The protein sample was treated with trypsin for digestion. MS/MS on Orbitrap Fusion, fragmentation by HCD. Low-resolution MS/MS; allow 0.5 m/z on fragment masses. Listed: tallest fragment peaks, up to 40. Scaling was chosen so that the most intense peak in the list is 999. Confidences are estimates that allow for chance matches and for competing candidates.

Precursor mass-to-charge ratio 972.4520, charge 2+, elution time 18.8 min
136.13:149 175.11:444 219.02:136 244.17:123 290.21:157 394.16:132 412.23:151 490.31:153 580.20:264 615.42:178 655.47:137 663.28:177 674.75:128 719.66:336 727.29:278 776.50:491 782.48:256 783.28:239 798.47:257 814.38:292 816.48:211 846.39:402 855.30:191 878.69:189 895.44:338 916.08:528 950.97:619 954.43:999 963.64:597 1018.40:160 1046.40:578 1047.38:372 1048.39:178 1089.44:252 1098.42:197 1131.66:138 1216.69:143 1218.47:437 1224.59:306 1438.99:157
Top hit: (-17.03)-QQATWKEKDGAVEAEDR, high
Precursor mass error: -6.5 ppm
Bonds covered: 8 of 16
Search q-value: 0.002
Neutral mass: 1942.889 Da
Explained peaks:
175.11  y1
290.21  y2
490.31  y4
846.39  y8
1089.44  y10
1218.47  y11
412.23  b4
855.30  b7
1098.42  b9
663.28  b12 2+
394.16  b4-H2O
580.20  b5-H2O
963.64  p-H2O 2+